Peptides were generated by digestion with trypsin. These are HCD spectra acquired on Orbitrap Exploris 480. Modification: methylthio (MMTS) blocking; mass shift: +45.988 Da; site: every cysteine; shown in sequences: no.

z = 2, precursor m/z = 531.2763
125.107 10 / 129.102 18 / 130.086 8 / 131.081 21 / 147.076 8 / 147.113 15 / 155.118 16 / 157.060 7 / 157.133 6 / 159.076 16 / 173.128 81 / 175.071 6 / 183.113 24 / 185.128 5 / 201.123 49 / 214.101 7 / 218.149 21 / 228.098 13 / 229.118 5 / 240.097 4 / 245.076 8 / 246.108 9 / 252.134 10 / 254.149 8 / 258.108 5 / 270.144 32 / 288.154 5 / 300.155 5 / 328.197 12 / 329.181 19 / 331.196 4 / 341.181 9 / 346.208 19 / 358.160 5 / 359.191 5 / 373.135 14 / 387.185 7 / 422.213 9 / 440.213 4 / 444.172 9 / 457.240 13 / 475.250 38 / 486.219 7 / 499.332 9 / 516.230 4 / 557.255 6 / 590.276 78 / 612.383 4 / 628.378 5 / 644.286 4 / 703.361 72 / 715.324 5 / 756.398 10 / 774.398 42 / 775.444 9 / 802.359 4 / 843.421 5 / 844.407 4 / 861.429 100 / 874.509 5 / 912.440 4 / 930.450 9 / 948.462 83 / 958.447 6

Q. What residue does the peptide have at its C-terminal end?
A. It is lysine (K).

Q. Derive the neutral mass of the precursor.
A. From (m/z − 1.00728) × 2 we get 1060.538 Da.

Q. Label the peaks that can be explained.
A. y1 (147.113) | y2 (218.149) | y3 (346.208) | y4 (475.250) | y5 (590.276) | y6 (703.361) | y7 (774.398) | y8 (861.429) | y9 (948.462) | b2 (201.123) | b3 (288.154) | b4 (359.191) | b8 (844.407) | y1-H2O (129.102) | y1-NH3 (130.086) | y3-H2O (328.197) | y3-NH3 (329.181) | y4-H2O (457.240) | y8-H2O (843.421) | y8-H2O^2+ (422.213) | y9-H2O (930.450) | b2-H2O (183.113) | b3-H2O (270.144) | b4-H2O (341.181) | a2 (173.128) | a4 (331.196) | SA-CO internal (131.081) | SS-CO internal (147.076) | SS-H2O internal (157.060) | AL-CO internal (157.133) | SA internal (159.076) | SS internal (175.071) | AL internal (185.128) | SSA-H2O internal (228.098) | LD internal (229.118) | EQ-H2O internal (240.097) | DE internal (245.076) | SSA internal (246.108) | EQ internal (258.108) | ALD internal (300.155) | LDE internal (358.160) | DEQ internal (373.135) | SALD internal (387.185) | DEQA internal (444.172) | LDEQ internal (486.219)

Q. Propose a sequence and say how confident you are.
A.
- LSSALDEQAK 99%

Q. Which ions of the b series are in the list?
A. b2, b3, b4 and b8.